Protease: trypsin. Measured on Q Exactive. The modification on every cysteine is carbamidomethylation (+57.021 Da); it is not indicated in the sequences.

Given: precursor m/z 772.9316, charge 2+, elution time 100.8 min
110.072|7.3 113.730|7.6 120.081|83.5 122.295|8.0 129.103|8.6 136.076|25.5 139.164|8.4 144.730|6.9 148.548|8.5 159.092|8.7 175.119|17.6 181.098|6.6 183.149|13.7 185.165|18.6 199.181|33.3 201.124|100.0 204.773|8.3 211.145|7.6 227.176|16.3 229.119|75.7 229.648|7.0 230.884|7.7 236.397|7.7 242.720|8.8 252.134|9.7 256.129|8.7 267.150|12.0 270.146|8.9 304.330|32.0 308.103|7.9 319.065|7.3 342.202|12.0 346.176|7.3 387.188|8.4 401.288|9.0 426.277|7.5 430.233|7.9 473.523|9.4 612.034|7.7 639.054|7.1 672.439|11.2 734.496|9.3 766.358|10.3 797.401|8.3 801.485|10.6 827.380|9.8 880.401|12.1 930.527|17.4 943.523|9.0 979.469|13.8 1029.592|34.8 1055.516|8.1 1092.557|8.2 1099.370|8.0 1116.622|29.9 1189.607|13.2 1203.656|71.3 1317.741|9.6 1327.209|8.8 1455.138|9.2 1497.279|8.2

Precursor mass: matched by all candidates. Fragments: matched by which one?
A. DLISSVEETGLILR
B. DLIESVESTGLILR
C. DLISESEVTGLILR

It is A, DLISSVEETGLILR. The number of matched b and y ions is 10 for A, 6 for B and 7 for C.

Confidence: 0.99
Ions assigned: 201.124 [a2], 229.119 [b2], 1203.656 [y11], 1029.592 [y9], 1116.622 [y10], 175.119 [y1], 930.527 [y8], 342.202 [b3], 672.439 [y6], 801.485 [y7], 401.288 [y3]
Likely also present: LLEPLVNMTDMLR (2+), giving 227.176 [b2], 766.358 [y6], 880.401 [y7], 979.469 [y8], 1092.557 [y9], 1189.607 [y10]